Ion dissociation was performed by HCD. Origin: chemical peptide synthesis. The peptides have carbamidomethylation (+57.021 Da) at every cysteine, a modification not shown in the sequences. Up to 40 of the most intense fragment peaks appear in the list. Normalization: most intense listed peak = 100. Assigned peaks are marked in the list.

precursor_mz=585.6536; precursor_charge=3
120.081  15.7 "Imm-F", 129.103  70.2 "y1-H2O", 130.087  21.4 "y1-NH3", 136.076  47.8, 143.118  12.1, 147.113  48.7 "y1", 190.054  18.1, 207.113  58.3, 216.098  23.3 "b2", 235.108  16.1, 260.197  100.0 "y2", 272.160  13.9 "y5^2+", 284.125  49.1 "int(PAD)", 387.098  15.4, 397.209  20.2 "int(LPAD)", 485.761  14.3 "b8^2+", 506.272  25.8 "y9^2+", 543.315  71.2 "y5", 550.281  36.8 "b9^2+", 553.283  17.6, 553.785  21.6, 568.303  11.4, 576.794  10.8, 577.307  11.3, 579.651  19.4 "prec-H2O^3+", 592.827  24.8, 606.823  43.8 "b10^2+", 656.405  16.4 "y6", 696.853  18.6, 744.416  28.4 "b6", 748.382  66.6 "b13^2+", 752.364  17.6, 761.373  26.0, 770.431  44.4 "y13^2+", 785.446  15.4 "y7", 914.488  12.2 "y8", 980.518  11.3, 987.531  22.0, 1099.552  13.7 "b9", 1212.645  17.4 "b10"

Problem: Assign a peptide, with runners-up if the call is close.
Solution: SQKRPFPEELPADLK (prob. 99%)

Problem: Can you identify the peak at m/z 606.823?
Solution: The ion b10^2+ gives the peak at m/z 606.823; it corresponds to the first 10 residues (SQKRPFPEEL), charge 2+.

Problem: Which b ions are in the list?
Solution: b2, b6, b8, b9, b10 and b13.

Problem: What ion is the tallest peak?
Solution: Assignment for m/z 260.197: y2, i.e. the last 2 residues (LK), charge 1+.